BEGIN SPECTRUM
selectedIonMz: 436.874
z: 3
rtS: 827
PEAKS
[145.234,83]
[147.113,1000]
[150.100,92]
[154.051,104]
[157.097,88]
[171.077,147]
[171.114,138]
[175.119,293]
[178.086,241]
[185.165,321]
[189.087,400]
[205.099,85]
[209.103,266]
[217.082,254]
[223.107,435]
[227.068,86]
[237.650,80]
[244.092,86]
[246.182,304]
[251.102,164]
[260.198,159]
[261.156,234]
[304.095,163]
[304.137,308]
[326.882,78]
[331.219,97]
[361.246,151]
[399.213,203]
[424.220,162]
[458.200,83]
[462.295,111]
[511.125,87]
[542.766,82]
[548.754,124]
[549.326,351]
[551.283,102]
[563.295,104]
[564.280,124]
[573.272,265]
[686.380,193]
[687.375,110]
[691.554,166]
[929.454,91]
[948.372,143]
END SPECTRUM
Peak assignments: y_1 (147.113); y_2 (260.198); y_3 (361.246); y_4 (462.295); y_5 (549.326); y_6 (686.380); y_8 (929.454); y_10²⁺ (573.272); b_2 (251.102); b_8 (948.372); y_7-NH3²⁺ (399.213); y_10-H2O²⁺ (564.280); a_2 (223.107); int(ST-H2O) (171.077); int(ST) (189.087); int(SE) (217.082); int(DQ) (244.092)
Potential peptides:
* YSEDQHSTTLK | secure, 99%
Modifications: none
Calculated monoisotopic mass: 1307.5994 Da
Intensity explained: 51%
Bonds covered: 9 of 10
Protein's organism: Bos taurus

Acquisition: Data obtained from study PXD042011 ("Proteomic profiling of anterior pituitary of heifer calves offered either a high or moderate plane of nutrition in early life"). Sample organism: Bos taurus. Enzyme: trypsin. Fragmentation by HCD; spectra measured on Q Exactive HF.